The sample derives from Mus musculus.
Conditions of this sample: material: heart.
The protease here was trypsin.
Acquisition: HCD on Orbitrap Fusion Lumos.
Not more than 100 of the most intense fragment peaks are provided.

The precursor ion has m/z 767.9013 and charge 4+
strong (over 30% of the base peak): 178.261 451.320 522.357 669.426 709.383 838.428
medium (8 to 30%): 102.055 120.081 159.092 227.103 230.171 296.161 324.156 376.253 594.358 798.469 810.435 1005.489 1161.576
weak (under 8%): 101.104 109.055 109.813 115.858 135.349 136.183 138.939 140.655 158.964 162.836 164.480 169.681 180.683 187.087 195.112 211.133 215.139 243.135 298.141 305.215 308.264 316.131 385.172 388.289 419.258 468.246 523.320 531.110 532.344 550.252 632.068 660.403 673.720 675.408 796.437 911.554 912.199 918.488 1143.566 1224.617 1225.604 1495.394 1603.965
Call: (tmtpro)-AFADEPPEPEASPSLWEIEFAK(tmtpro)
Certainty: confident, 99%
Mods: a TMTpro tag on the N-terminus and a TMTpro tag on K22; Elemental formula: C130[13C]14H212N26[15N]4O43; Calculated monoisotopic mass: 3067.5676 Da; Precursor mass error: +2.8 ppm; Matched intensity: 62%; Cleavages seen: 11 of 21; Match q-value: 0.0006; Source protein: Small ribosomal subunit protein mS31 (Mrps31, Q61733); Taxon: Mus musculus; Stretches of unproven order: P6-E8, P9-E17
Fragment ions: 838.428 (b5), 451.320 (y1), 709.383 (b4), 522.357 (y2), 669.426 (y3), 159.092 (immonium W), 798.469 (y4), 227.103 (int EP), 324.156 (int EPP), 376.253 (b1), 810.435 (a5), 1161.576 (b8), 102.055 (immonium E), 120.081 (immonium F), 594.358 (b3), 316.131 (int WE), 385.172 (int PEAS), 243.135 (int EI), 215.139 (int EI-28), 550.252 (int PPEPE), 911.554 (y5), 523.320 (b2), 195.112 (int PP), 1143.566 (b8-18), 305.215 (cleaved tag), 298.141 (int PEA)